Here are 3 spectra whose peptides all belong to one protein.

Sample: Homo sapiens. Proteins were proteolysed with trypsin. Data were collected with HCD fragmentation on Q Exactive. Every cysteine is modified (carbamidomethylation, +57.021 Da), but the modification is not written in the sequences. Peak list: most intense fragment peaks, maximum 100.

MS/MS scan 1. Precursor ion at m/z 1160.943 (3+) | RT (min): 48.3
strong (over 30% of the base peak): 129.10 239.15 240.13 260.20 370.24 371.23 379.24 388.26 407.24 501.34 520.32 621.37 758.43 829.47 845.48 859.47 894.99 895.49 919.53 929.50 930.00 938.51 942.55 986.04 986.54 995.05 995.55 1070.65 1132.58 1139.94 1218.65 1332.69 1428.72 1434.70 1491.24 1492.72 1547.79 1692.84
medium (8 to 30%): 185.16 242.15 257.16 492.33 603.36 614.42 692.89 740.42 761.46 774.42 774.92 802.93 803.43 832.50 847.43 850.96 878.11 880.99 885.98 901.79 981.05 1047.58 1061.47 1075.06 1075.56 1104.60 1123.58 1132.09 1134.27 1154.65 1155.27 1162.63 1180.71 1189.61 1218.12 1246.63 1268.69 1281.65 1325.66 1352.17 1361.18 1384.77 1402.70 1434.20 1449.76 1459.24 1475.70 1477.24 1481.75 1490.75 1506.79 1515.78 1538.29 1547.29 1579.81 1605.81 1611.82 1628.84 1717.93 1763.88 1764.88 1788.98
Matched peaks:
185.16  a2
242.15  int IQ
257.16  int KQ
260.20  y2
370.24  y3-H2O
371.23  y3-NH3
379.24  a4
388.26  y3
407.24  b4
492.33  a5
501.34  y4
520.32  b5
603.36  b6-H2O
614.42  y5
621.37  b6
692.89  b13 2+
740.42  b7-H2O
758.43  b7
761.46  y6
774.42  b14 2+
774.92  b14 2+ iso1
802.93  b15 2+
803.43  b15 2+ iso1
829.47  b8
832.50  y7
850.96  b16-NH3 2+
859.47  b16 2+
885.98  b17-H2O 2+
894.99  b17 2+
895.49  b17 2+ iso1
919.53  y8
929.50  b18-H2O 2+
930.00  b18-NH3 2+
938.51  b18 2+
942.55  b9
986.04  b19-H2O 2+
986.54  b19-NH3 2+
995.05  b19 2+
995.55  b19 2+ iso1
1047.58  y10
1070.65  b10
1075.06  b20 2+
1075.56  b20 2+ iso1
1104.60  y11
1123.58  b21-NH3 2+
1132.09  b21 2+
1132.58  b21 2+ iso1
1154.65  y13-CH4SO
1155.27  precursor-NH3 3+
1218.65  y13
1268.69  y14-CH4SO
1281.65  b26 2+
1332.69  y14
1352.17  b28-NH3 2+
1384.77  b13
1428.72  y15-CH4SO
1434.20  b29 2+
1434.70  b29 2+ iso1
1475.70  y15-NH3
1490.75  b30 2+
1491.24  b30 2+ iso1
1492.72  y15
1538.29  b31-H2O 2+
1547.29  b31 2+
1605.81  y16
1628.84  y17-CH4SO
1692.84  y17
1717.93  b16
1763.88  y18
1764.88  y18 iso1
1788.98  b17
Interpretation: IVGHLTHALKQGEYGLASICNGGGGASAM(ox)LIQKL (prob. 99%)

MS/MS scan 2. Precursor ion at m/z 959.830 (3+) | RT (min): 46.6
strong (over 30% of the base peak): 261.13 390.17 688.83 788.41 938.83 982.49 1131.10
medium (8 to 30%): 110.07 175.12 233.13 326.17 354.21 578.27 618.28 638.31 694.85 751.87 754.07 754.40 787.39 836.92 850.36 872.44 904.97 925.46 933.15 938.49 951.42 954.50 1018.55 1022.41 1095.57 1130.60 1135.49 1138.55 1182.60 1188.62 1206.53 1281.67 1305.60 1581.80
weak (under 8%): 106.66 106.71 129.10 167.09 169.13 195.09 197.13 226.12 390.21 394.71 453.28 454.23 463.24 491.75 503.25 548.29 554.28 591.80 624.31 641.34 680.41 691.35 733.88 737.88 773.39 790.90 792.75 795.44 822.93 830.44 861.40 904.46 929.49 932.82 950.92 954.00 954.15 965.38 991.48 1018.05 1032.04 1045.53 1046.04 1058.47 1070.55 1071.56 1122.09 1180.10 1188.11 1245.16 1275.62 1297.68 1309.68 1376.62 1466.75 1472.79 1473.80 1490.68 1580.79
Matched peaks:
110.07  immonium H
167.09  int GH-CO
175.12  y1
195.09  int GH
197.13  b2-CH4SO
226.12  int PQ
233.13  a2
261.13  b2
326.17  b3-CH4SO
354.21  int PQK
390.17  b3
390.21  y4
394.71  y8 2+
453.28  int PQKV
454.23  y9-H2O 2+
463.24  y9 2+
491.75  y10 2+
503.25  b4
548.29  y11 2+
554.28  b5-CH4SO
578.27  y6
591.80  y12 2+
618.28  b5
641.34  y13 2+
680.41  int PQKVNI
691.35  y7
733.88  y16 2+
788.41  y8
790.90  y17 2+
904.46  y19 2+
904.97  y19 2+ iso1
925.46  y9
938.49  precursor-CH4SO 3+
954.00  y20 2+
954.15  precursor-NH3 3+
982.49  y10
1018.05  y21 2+
1018.55  y21 2+ iso1
1045.53  b20 2+
1046.04  b20 2+ iso1
1070.55  b9
1071.56  b9 iso1
1095.57  y11
1122.09  y23-NH3 2+
1130.60  y23 2+
1131.10  y23 2+ iso1
1182.60  y12
1188.11  y24 2+
1281.67  y13
1297.68  b11
1466.75  y16
1580.79  y17
1581.80  y17 iso1
Interpretation: M(ox)LEIDPQKVNINGGAVSLGHPIGMSGAR (prob. 99%)
Probably co-isolated: SSTSPDRIFFHLNAVALGDGGHYTCR, charge 3, m/z 960.13; its peaks: y7 850.36, b9 991.48, y9 1022.41, y10 1135.49, b10 1138.55, y11 1206.53, b11 1275.62, y12 1305.60, y14 1490.68

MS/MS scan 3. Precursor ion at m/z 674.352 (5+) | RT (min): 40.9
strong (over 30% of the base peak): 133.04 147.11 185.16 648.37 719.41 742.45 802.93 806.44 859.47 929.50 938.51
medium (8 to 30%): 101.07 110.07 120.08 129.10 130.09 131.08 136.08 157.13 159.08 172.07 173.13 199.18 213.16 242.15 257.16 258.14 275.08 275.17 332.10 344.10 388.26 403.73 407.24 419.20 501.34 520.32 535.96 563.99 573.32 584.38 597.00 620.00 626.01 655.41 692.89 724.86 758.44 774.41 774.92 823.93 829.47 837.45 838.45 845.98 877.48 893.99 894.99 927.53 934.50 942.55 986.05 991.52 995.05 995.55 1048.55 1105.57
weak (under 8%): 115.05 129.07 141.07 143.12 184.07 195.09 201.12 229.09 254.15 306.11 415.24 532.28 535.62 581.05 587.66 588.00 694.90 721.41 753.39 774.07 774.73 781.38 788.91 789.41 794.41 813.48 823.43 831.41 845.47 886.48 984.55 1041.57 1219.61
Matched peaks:
101.07  immonium Q
110.07  immonium H
115.05  int GG
129.07  int GA
129.10  y1-H2O
130.09  y1-NH3
131.08  int AS-CO
133.04  immonium C(cam)
136.08  immonium Y
141.07  int AS-H2O
147.11  y1
159.08  int AS
172.07  int NG
173.13  int SI-CO
185.16  a2
195.09  int GH
201.12  int SI
213.16  b2
229.09  int NGG
242.15  int IQ
257.16  y2-H2O
258.14  y2-NH3
275.08  int CN
275.17  y2
306.11  int SAM(ox)
332.10  int CNG
388.26  y3
403.73  y7 2+
407.24  b4
415.24  b8 2+
419.20  int SAM(ox)L
501.34  y4
520.32  b5
535.62  b15 3+
535.96  b15 3+ iso1
573.32  b16 3+
584.38  y5-CH4SO
597.00  b17 3+
626.01  b18 3+
648.37  y5
655.41  y6-CH4SO
692.89  b13 2+
719.41  y6
742.45  y7-CH4SO
758.44  b7
774.07  b22 3+
774.41  b22 3+ iso1
781.38  y16-H2O 2+
789.41  y7-NH3
794.41  b15-NH3 2+
802.93  b15 2+
806.44  y7
829.47  b8
859.47  b16 2+
877.48  y8
886.48  b17-NH3 2+
894.99  b17 2+
927.53  y10-CH4SO
929.50  b18-H2O 2+
934.50  y9
938.51  b18 2+
942.55  b9
984.55  y11-CH4SO
986.05  b19-H2O 2+
991.52  y10
995.05  b19 2+
995.55  b19 2+ iso1
1041.57  y12-CH4SO
1048.55  y11
1105.57  y12
1219.61  y13
Interpretation: IVGHLTHALKQGEYGLASICNGGGGASAM(ox)LIQK (prob. 99%)

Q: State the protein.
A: Acetyl-CoA acetyltransferase, mitochondrial (ACAT1, P24752).

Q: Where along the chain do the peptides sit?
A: MLEIDPQKVNINGGAVSLGHPIGMSGAR (366-393), IVGHLTHALKQGEYGLASICNGGGGASAMLIQK (394-426), IVGHLTHALKQGEYGLASICNGGGGASAMLIQKL (394-427).

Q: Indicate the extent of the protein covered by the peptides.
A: Of the 427 residues in the protein, the peptides cover 62, or 15%.